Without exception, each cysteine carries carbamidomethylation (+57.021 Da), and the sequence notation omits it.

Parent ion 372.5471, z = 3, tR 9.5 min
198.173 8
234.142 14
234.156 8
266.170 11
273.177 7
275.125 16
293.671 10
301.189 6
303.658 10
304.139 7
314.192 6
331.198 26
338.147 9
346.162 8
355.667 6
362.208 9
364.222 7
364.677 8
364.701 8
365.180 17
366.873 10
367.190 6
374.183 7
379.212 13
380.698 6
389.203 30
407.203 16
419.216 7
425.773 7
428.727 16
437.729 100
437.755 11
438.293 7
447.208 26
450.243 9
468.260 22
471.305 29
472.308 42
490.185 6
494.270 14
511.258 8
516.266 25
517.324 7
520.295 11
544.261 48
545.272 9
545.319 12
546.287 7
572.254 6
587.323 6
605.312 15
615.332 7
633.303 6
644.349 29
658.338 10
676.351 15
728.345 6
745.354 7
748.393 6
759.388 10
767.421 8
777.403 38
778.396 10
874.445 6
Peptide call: KLPTAHHPSK
How sure: 99%
Monoisotopic mass: 1114.6247 Da
Intensity explained: 49%
Cleavages seen: 8 of 9
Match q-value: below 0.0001
Neutral mass: 1114.619 Da
Order not shown by the fragments: S9-K10
Marked peaks: 234.142 [y2], 331.198 [y3], 468.260 [y4], 605.312 [y5], 676.351 [y6], 777.403 [y7], 389.203 [y7 2+], 874.445 [y8], 437.729 [y8 2+], 494.270 [y9 2+], 450.243 [y4-H2O], 658.338 [y6-H2O], 759.388 [y7-H2O], 428.727 [y8-H2O 2+], 767.421 [b7-H2O], 366.873 [precursor-NH3 3+], 346.162 [internal-AHH], 407.203 [internal-PTAH], 447.208 [internal-TAHH], 544.261 [internal-PTAHH]

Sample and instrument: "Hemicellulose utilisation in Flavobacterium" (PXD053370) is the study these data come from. The sample originates from Flavobacterium sp. F52. Whole-cell proteomics of Flavobacterium strains grown on xyloglucan versus glucose as sole carbon source to identify the machinery for xyloglucan utilisation. Triplicate cultures were compared by label-free quantification, revealing an induced polysaccharide utilisation locus (XyGUL). Peptides were produced with trypsin as the protease. Which instrument? Orbitrap Fusion.